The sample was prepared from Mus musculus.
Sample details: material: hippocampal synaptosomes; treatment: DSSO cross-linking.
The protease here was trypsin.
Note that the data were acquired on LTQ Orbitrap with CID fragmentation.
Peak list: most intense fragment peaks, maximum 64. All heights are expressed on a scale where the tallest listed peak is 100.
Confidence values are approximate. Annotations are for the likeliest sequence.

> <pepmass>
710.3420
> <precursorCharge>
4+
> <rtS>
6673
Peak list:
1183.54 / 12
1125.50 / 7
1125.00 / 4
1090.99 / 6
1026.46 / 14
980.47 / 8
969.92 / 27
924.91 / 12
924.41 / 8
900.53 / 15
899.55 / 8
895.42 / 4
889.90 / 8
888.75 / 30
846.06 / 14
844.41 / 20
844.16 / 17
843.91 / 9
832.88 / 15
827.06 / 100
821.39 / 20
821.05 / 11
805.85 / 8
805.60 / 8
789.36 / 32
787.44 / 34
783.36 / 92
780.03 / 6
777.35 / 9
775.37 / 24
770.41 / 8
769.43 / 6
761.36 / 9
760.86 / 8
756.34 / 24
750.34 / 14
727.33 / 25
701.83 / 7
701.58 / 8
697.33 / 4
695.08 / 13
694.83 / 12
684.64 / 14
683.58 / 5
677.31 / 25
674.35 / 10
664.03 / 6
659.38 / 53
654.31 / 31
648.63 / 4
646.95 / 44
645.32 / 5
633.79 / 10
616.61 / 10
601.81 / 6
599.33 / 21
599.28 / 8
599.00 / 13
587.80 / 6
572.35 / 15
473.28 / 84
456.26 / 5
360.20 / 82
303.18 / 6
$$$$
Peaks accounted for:
303.18,y2+
360.20,y3+
473.28,y4+
572.35,y5+
659.38,y6+
787.44,y7+
900.53,y8+
587.80,y10++
645.32,y11++
633.79,b10++
677.31,b11++
775.37,b13++
832.88,b14++
889.90,b15++
969.92,b16++
646.95,b16+++
1026.46,b17++
684.64,b17+++
727.33,b18+++
756.34,b19+++
1183.54,b20++
789.36,b20+++
827.06,b21+++
846.06,b22+++
888.75,b23+++
456.26,y4-NH3+
769.43,y7-H2O+
770.41,y7-NH3+
1125.00,b19-H2O++
1125.50,b19-NH3++
Call: RYDKPQDSEFSPVDNC[Carbamidomethyl]LQSVLGQR (confident)
Modified residues: carbamidomethylation on C16
Theoretical neutral mass: 2837.3403 Da
Error: -0.5 ppm
Share of listed intensity explained: 63%
Backbone bonds with an ion: 13 of 23
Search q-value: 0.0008
Source protein: Striatin-interacting proteins 2 (Strip2, Q8C9H6)
Protein's organism: Mus musculus
Residues the ladder does not order: R1-F10, P12-V13